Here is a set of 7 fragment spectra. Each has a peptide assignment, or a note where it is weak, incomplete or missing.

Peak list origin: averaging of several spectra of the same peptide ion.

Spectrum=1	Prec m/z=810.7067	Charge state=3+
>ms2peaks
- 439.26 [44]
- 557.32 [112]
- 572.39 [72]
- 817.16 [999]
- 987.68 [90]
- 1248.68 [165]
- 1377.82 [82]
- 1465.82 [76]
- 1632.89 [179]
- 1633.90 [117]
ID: GAAAADDPEPASEGDFGTSLHSSLK
Conf.: 60%
Fragment matches: {"b6-18": 439.26, "b7": 572.39, "y16^2": 817.16, "y19^2": 987.68, "y12": 1248.68, "y13": 1377.82, "y16": 1632.89, "y16+i": 1633.90}

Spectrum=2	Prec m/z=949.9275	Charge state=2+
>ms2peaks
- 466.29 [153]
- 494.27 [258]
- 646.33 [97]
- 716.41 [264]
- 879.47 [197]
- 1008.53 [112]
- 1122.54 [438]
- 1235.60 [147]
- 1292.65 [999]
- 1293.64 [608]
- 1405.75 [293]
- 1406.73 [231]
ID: GSADYIGINEYTSSYMK
Conf.: 90%
Theoretical neutral mass: 1897.8404 Da
Fragment matches: {"a5": 466.29, "b5": 494.27, "b7-18": 646.33, "y6": 716.41, "y7": 879.47, "y8": 1008.53, "y9": 1122.54, "y10": 1235.60, "y11": 1292.65, "y11+i": 1293.64, "y12": 1405.75, "y12+i": 1406.73}

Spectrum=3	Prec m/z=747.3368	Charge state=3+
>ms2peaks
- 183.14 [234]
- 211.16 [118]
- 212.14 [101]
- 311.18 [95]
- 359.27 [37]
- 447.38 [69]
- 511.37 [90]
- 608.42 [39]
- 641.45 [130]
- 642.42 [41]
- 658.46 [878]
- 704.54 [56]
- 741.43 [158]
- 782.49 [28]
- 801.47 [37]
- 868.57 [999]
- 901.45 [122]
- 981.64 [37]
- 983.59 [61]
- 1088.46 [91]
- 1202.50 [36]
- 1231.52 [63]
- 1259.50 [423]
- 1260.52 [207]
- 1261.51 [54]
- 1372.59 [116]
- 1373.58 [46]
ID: HMIEDDC(cam)ADN(deam)GIPLPNVNSK
Conf.: 90%
Theoretical neutral mass: 2238.9885 Da
Fragment matches: {"y4": 447.38, "b4": 511.37, "b5-18": 608.42, "y6-17": 641.45, "y6-17+i": 642.42, "y6": 658.46, "b6": 741.43, "y8": 868.57, "b7": 901.45, "y9": 981.64, "b10": 1202.50, "a11": 1231.52, "b11": 1259.50, "b11+i": 1260.52, "b12": 1372.59, "b12+i": 1373.58}

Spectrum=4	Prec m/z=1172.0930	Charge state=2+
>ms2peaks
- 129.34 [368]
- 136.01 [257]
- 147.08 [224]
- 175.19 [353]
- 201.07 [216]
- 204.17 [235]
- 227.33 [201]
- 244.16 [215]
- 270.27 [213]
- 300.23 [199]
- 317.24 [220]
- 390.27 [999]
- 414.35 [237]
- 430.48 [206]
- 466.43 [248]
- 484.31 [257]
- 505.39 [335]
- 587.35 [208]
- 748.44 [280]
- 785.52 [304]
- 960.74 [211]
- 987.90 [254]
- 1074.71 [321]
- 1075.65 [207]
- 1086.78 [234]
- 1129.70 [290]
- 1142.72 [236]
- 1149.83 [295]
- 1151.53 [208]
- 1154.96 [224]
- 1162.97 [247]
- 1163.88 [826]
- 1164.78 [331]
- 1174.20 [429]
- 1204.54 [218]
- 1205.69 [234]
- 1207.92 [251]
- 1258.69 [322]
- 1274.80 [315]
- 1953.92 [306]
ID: IREEAGELIQTLLENEDQSR
Conf.: 90%
Theoretical neutral mass: 2342.1714 Da
Fragment matches: {"y1": 175.19, "y2-18": 244.16, "b2": 270.27, "y3": 390.27, "y4": 505.39, "y6": 748.44, "b7": 785.52, "parent-18^2": 1162.97, "y10": 1204.54, "b17": 1953.92}

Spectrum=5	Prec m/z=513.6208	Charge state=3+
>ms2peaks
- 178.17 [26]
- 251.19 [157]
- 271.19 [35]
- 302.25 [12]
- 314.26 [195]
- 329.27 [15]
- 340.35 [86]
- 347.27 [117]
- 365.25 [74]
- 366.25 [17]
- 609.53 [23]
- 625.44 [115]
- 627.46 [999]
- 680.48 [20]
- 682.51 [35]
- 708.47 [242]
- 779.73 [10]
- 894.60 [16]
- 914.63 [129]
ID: HLNFLTWPEILR
Conf.: 90%
Theoretical neutral mass: 1537.8405 Da
Fragment matches: {"b2": 251.19, "y2-17": 271.19, "y5^2": 314.26, "b3-18": 347.27, "b3": 365.25, "b3+i": 366.25, "y5-18": 609.53, "b5": 625.44, "y5": 627.46, "b6-18": 708.47, "y7": 914.63}

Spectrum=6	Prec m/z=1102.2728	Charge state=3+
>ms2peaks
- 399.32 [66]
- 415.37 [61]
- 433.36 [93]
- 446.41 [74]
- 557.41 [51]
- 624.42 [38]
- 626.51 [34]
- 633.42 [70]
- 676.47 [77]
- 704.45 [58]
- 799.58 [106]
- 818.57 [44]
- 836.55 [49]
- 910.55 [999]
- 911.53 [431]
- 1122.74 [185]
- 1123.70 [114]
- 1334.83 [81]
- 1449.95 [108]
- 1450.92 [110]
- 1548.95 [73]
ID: FTLALDGVLADLGLAGASAVDIVLVPHTEGEIK
Conf.: 90%
Theoretical neutral mass: 3303.7966 Da
Fragment matches: {"b4-18": 415.37, "b4": 433.36, "y4": 446.41, "y5-18": 557.41, "a6": 633.42, "y6": 676.47, "b8-18": 799.58, "y8": 910.55, "y8+i": 911.53, "y10": 1122.74, "y10+i": 1123.70, "y12": 1334.83, "y13": 1449.95, "y14": 1548.95}

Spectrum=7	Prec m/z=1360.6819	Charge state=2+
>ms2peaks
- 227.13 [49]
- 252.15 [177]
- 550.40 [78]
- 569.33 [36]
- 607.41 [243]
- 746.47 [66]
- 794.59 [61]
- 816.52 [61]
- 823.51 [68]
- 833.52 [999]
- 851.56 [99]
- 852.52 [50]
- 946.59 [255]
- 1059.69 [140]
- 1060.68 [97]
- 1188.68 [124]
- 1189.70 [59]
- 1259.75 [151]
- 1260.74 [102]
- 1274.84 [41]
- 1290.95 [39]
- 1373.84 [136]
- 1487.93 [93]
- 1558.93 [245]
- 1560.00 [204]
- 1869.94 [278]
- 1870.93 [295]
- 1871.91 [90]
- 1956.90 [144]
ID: GPPAPGTWSPVDADLAELLPEGFVER
Conf.: 90%
Theoretical neutral mass: 2719.3493 Da
Fragment matches: {"b3": 252.15, "y5": 607.41, "b8-18": 746.47, "y7-17": 816.52, "a9": 823.51, "y7": 833.52, "b9": 851.56, "b9+i": 852.52, "y8": 946.59, "y9": 1059.69, "y9+i": 1060.68, "y10": 1188.68, "y10+i": 1189.70, "y11": 1259.75, "y11+i": 1260.74, "y24-18^2": 1274.84, "y13": 1487.93, "y14": 1558.93, "y14+i": 1560.00, "y17 or b19-18": 1869.94, "y18": 1956.90}

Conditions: Source organism: Zea mays. Peptides were fragmented with HCD. Fragment m/z values are accurate only to about 0.5.